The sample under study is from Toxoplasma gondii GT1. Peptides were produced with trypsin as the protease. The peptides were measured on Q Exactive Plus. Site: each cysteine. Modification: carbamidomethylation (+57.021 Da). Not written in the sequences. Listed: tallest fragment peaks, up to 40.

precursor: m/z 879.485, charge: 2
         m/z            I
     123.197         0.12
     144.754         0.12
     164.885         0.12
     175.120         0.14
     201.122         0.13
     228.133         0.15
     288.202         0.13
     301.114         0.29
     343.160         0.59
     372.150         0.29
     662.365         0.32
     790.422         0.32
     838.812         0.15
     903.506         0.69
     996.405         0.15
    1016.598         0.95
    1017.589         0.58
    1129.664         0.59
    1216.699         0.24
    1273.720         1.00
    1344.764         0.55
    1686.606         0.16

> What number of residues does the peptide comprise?
17 amino acid residues.

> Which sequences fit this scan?
INDAAGSIILQTMAALR
Match confidence: very strong

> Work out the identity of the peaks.
175.120 y_1, 201.122 SI internal, 228.133 b_2, 288.202 y_2, 301.114 NDA internal, 343.160 b_3, 372.150 NDAA internal, 662.365 y_6, 790.422 y_7, 903.506 y_8, 1016.598 y_9, 1129.664 y_10, 1216.699 y_11, 1273.720 y_12, 1344.764 y_13

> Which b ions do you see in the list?
b2 and b3.

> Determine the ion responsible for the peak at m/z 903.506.
The peak at m/z 903.506 is y_8: the last 8 residues (LQTMAALR), charge 1+.

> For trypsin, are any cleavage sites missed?
Zero missed sites.